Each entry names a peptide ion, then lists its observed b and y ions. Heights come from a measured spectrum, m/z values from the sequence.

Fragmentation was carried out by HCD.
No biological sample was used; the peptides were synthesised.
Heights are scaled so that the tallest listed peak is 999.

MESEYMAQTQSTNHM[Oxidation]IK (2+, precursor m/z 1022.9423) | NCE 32
    147.113 [186] y1
    260.197 [171] y2
    261.090 [999] b2
    348.122 [491] b3
    407.232 [347] y3
    477.165 [616] b4
    544.291 [429] y4
    602.293 [62] y10++
    637.812 [73] y11++
    640.228 [493] b5
    658.334 [239] y5
    703.332 [181] y12++
    759.382 [205] y6
    771.269 [181] b6
    784.863 [234] y13++
    842.306 [143] b7
    846.414 [642] y7
    892.901 [180] y15++
    957.422 [236] y16++
    970.365 [110] b8
    974.472 [289] y8
    1075.520 [900] y9
    1203.579 [444] y10
    1274.616 [994] y11
    1405.656 [459] y12
    1568.720 [134] y13

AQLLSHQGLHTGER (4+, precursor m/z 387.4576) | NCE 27
    175.119 [108] y1
    200.103 [395] b2
    231.619 [25] y4++
    300.148 [183] y5++
    304.162 [12] y2
    313.187 [33] b3
    345.509 [187] y9+++
    361.183 [233] y3
    374.520 [448] y10+++
    385.201 [110] y7++
    412.214 [406] y11+++
    449.230 [114] y8++
    449.909 [290] y12+++
    462.231 [485] y4
    517.760 [440] y9++
    561.276 [999] y10++
    599.290 [193] y5
    617.818 [330] y11++
    712.374 [38] y6
    769.395 [271] y7
    897.454 [272] y8

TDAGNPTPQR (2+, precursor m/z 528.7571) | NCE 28
    175.119 [25] y1
    217.082 [215] b2
    288.119 [96] b3
    299.669 [46] y5++
    345.140 [81] b4
    400.230 [189] y3
    459.183 [159] b5
    501.278 [40] y4
    598.331 [999] y5
    657.284 [35] b7
    712.374 [85] y6
    769.395 [166] y7
    840.432 [166] y8

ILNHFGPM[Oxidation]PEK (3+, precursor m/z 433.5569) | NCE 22
    147.113 [24] y1
    227.175 [87] b2
    309.152 [15] y5++
    337.663 [8] y6++
    373.208 [55] y3
    411.197 [21] y7++
    463.731 [21] b8++
    478.277 [20] b4
    479.726 [107] y8++
    512.258 [9] b9++
    520.244 [7] y4
    536.748 [664] y9++
    576.779 [8] b10++
    593.290 [999] y10++
    617.296 [32] y5
    674.318 [73] y6
    682.367 [5] b6
    821.386 [68] y7
    958.445 [6] y8

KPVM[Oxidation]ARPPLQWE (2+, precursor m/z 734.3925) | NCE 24
    148.060 [121] y1
    226.155 [246] b2
    325.223 [118] b3
    334.140 [275] y2
    462.198 [77] y3
    567.826 [551] b10++
    660.866 [680] b11++
    670.345 [999] y11++
    699.397 [375] b6
    769.388 [545] y6
    996.526 [132] y8
    1006.587 [148] b9
    1134.645 [211] b10
    1143.562 [182] y9
    1242.630 [237] y10
    1339.683 [283] y11